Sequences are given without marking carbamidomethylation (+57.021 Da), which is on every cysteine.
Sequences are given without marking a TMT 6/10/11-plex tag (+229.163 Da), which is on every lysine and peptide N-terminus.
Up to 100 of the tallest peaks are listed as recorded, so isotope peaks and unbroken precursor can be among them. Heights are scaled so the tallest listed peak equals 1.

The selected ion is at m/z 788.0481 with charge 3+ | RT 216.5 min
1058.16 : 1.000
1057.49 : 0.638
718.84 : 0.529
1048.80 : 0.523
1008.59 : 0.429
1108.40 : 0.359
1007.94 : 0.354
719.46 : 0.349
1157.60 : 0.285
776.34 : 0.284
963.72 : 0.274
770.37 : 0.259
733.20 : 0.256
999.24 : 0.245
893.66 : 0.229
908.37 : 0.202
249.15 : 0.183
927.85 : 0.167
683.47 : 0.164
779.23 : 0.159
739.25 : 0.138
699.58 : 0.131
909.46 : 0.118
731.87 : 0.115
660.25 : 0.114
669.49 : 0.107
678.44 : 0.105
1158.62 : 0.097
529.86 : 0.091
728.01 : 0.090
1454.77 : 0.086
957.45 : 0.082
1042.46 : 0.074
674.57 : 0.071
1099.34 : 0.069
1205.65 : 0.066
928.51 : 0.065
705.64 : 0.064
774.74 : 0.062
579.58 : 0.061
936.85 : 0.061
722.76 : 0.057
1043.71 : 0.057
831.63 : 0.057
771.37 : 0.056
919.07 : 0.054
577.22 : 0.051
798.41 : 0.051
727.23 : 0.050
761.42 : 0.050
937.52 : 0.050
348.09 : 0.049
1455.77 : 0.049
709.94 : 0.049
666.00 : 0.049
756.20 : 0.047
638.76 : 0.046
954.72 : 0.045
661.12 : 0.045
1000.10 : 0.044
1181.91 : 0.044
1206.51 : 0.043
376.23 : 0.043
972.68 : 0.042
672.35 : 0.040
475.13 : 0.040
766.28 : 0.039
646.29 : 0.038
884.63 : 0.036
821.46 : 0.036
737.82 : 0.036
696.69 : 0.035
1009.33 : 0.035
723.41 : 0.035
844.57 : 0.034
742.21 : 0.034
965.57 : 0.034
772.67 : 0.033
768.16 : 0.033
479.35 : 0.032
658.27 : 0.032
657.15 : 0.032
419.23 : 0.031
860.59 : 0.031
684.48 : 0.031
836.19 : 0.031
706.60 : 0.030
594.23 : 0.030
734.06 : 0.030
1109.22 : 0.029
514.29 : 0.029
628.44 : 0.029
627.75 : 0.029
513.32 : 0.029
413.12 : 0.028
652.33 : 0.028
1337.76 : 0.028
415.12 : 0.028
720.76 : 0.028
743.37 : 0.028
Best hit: LGLGIDEDDPTVDDTSAAVTE [0.99]
Modified residues: only the fixed ones
Calculated mass: 2361.1274 Da
Error: -2.1 ppm
Cleavages seen: 9 of 20
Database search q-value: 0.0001
Cleavage: one end was not made by the enzyme
Order not shown by the fragments: L1-L3, G4-I5, E7-D9, P10-V12, D13-T15, S16-A17, T20-E21
Explained peaks:
b19^2: 1057.49
b12-18^2: 718.84
b19-18^2: 1048.80
b20^2 or y11: 1108.40
b18^2: 1007.94
b9: 1157.60
b13-18^2 or y8-17: 776.34
b17-18^2: 963.72
b18-18^2: 999.24
b15^2: 893.66
y9: 908.37
y2: 249.15
b5: 683.47
y9 13C: 909.46
y7-18: 660.25
b11-18^2: 669.49
y7 or b11^2: 678.44
b9 13C: 1158.62
b12^2: 728.01
b12: 1454.77
y12: 1205.65
y6: 577.22
b6: 798.41
b12 13C: 1455.77
y7-18 13C: 661.12
y12 13C: 1206.51
y4: 419.23
b5 13C: 684.48
b3: 513.32

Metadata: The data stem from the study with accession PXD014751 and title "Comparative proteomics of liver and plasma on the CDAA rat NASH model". Species of origin: Rattus norvegicus. Sample conditions: strain: Han Wistar (RjHan:WI); time: 12 weeks on diet; diet: CDAA and CSAA animals mixed in one TMT plex. For digestion, trypsin was used. Tandem mass spectra were obtained on Orbitrap Fusion Lumos by means of CID fragmentation. Low-resolution MS/MS; allow 0.5 m/z on fragment masses.